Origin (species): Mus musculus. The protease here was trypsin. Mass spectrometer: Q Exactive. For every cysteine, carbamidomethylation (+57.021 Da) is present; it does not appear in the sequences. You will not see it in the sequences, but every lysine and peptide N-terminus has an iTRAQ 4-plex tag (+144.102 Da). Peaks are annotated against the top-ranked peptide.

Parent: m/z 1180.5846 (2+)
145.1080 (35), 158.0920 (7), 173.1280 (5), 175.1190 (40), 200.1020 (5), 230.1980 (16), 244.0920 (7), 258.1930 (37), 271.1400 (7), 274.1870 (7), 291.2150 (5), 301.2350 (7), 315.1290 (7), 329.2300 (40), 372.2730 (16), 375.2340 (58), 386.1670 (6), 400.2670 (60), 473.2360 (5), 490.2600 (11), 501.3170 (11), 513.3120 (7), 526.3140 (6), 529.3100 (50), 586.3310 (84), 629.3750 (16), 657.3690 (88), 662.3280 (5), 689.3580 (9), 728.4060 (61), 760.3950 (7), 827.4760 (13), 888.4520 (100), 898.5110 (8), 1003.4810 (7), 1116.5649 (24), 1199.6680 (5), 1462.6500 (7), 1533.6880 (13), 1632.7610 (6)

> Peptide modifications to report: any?
None.

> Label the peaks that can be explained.
175.1190 is y1 +R, 274.1870 is y2 +V, 375.2340 is y3 +T, 490.2600 is y4 +D, 689.3580 is y6 +AQ, 760.3950 is y7 +A, 888.4520 is y9 +GA, 1003.4810 is y10 +D, 1116.5649 is y11 +L, 1462.6500 is y14 +ACD, 1533.6880 is y15 +A, 1632.7610 is y16 +V, 258.1930 is b1 +L, 329.2300 is b2 +A, 400.2670 is b3 +A, 529.3100 is b4 +E, 586.3310 is b5 +G, 657.3690 is b6 +A, 728.4060 is b7 +A, 827.4760 is b8 +V, 898.5110 is b9 +A, 158.0920 is y1-NH3, 473.2360 is y4-NH3, 230.1980 is a1, 301.2350 is a2, 372.2730 is a3, 501.3170 is a4, 629.3750 is a6, 200.1020 is AQ internal, 244.0920 is QD internal, 271.1400 is AAQ internal, 315.1290 is AQD internal, 386.1670 is AAQD internal, 145.1080 is tag ion

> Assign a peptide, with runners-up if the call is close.
1. LAAEGAAVAACDLDGAAAQDTVR - 99%

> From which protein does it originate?
(3R)-3-hydroxyacyl-CoA dehydrogenase (Hsd17b8, P50171), residues 29 to 51.

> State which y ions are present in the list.
y1, y2, y3, y4, y6, y7, y9, y10, y11, y14, y15 and y16.